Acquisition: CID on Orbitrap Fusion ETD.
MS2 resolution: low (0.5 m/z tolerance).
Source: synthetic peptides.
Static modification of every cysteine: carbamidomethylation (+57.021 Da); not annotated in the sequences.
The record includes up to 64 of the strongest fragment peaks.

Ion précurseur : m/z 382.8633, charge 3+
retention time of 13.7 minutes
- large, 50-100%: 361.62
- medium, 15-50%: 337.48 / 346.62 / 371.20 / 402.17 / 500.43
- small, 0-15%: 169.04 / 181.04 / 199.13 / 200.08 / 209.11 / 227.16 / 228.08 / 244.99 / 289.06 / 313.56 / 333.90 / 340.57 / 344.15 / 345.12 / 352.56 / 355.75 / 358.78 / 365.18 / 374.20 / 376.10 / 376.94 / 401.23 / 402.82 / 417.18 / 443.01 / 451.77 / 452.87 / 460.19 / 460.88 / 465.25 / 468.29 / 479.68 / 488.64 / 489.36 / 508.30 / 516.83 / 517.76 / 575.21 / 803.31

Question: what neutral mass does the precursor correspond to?
1145.568 Da [(m/z − 1.00728) × 3].

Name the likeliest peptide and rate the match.
M[Oxidation]PVPMSAKNR
ID confidence: confident

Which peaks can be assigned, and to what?
244.99: b2
333.90: y9^3+
344.15: b3
376.94: precursor-H2O^3+
402.17: y7^2+
451.77: y8^2+
500.43: y9^2+